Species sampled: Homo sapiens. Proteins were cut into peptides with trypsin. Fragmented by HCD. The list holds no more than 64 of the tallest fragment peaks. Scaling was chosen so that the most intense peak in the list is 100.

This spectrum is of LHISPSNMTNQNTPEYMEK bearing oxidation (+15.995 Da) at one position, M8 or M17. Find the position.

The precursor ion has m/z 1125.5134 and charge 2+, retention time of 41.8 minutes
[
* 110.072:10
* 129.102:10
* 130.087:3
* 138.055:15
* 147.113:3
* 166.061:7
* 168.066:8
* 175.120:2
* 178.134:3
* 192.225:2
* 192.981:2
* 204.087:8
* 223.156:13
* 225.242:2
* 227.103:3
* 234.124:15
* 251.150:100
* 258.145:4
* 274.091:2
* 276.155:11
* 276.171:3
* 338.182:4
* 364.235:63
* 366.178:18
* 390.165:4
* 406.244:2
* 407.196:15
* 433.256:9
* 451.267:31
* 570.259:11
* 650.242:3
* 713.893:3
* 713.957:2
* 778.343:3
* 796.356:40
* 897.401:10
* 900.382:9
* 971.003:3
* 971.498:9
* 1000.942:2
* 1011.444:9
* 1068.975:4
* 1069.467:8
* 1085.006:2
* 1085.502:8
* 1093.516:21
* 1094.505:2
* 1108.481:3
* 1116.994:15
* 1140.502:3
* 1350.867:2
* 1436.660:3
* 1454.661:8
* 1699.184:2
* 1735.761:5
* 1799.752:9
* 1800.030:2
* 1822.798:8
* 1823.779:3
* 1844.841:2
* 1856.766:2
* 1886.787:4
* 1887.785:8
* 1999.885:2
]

The answer is M8, corresponding to LHISPSNM[+15.9949]TNQNTPEYMEK. Looking at y3 at 407.196, y4 at 570.259 and y6 at 796.356, the match is with M8, not with M17.

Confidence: 99%
Annotation: H immonium 110.07, y1-H2O 129.10, y1-NH3 130.09, y1 147.11, a2 223.16, internal-PE 227.10, b2 251.15, y2-H2O 258.15, y2 276.16, internal-HIS 338.18, b3 364.24, y3-NH3 390.17, y3 407.20, b4-H2O 433.26, b4 451.27, y4 570.26, y6-H2O 778.34, y6 796.36, y7 897.40, y15 2+ 900.38, y8 1011.44, y18 2+ 1068.98, b10-H2O 1093.52, prec-NH3 2+ 1116.99, b13-H2O 1436.66, b13 1454.66, y15-CH4SO 1735.76, y15 1799.75, y16-CH4SO 1822.80, y16 1886.79, y16 isotope 1887.79, y17 1999.89